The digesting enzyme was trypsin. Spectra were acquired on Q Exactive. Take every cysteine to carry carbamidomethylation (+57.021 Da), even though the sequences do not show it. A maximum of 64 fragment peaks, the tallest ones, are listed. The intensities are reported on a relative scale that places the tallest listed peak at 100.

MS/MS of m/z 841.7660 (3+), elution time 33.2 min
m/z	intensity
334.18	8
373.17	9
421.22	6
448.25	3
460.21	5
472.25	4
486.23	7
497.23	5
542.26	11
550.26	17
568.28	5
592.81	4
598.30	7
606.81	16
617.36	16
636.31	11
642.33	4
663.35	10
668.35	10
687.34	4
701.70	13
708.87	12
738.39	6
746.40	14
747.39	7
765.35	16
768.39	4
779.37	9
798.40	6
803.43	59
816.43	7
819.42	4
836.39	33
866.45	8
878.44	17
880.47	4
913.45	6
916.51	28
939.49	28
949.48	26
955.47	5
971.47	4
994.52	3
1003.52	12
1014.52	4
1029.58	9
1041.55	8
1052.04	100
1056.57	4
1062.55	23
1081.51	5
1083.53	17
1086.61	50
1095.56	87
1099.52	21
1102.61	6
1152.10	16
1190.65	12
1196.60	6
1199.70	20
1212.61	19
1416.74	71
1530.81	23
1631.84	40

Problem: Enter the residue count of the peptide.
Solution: 22 residues.

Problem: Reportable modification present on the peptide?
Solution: No.

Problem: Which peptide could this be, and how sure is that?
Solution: GYISPQFVTNPEKLLAEFENAR, probability 0.99

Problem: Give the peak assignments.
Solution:
- y_5, 636.31
- y_6, 765.35
- y_7, 836.39
- y_8, 949.48
- y_9, 1062.55
- y_10, 1190.65
- y_12, 1416.74
- y_12²⁺, 708.87
- y_13, 1530.81
- y_14, 1631.84
- y_14²⁺, 816.43
- y_16²⁺, 939.49
- y_17²⁺, 1003.52
- y_18²⁺, 1052.04
- y_19²⁺, 1095.56
- y_20²⁺, 1152.10
- b_3, 334.18
- y_17-H2O²⁺, 994.52
- PQFVTN internal, 687.34

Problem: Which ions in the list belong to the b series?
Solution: b3.

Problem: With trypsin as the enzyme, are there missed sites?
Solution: 1: after K13.

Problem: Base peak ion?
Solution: The signal at m/z 1052.04 corresponds to y_18²⁺, namely the last 18 residues (PQFVTNPEKLLAEFENAR), charge 2+.